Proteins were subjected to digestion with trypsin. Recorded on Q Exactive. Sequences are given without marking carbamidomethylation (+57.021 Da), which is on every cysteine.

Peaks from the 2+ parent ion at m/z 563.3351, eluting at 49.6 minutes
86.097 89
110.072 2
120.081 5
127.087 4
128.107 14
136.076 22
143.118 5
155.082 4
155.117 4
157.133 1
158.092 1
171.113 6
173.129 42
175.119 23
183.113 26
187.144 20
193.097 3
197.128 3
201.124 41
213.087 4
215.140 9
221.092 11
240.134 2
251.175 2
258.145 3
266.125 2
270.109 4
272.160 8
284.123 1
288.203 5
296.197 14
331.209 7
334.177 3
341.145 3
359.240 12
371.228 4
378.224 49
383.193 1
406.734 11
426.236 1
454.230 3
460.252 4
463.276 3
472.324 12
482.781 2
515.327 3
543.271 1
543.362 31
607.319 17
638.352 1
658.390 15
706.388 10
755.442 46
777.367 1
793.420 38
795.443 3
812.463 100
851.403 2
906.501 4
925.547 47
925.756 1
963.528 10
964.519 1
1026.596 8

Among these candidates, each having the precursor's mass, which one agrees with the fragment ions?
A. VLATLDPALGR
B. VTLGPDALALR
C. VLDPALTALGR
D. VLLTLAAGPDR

(B)

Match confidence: 0.99
Ion assignments:
| m/z | ion |
|---|---|
| 86.10 | Imm-L/I |
| 127.09 | internal GP-CO |
| 143.12 | internal LG-CO |
| 155.08 | internal GP |
| 158.09 | y1-NH3 |
| 171.11 | internal LG |
| 173.13 | a2 |
| 175.12 | y1 |
| 183.11 | b2-H2O |
| 187.14 | internal TL-CO |
| 197.13 | internal TL-H2O |
| 201.12 | b2 |
| 213.09 | internal PD |
| 215.14 | internal TL |
| 270.11 | internal GPD |
| 272.16 | internal TLG |
| 284.12 | internal PDA |
| 288.20 | y2 |
| 296.20 | b3-H2O |
| 341.15 | internal GPDA |
| 359.24 | y3 |
| 371.23 | b4 |
| 378.22 | y7^2+ |
| 383.19 | internal LGPD |
| 406.73 | y8^2+ |
| 463.28 | y9^2+ |
| 472.32 | y4 |
| 543.36 | y5 |
| 658.39 | y6 |
| 755.44 | y7 |
| 795.44 | y8-NH3 |
| 812.46 | y8 |
| 925.55 | y9 |
| 1026.60 | y10 |
Apparently also in the isolation window: YGISVFEGVR (2+), giving b2 221.09, y3 331.21, b3 334.18, y4 460.25, y5 607.32, y6 706.39, y7 793.42, y8 906.50, y9 963.53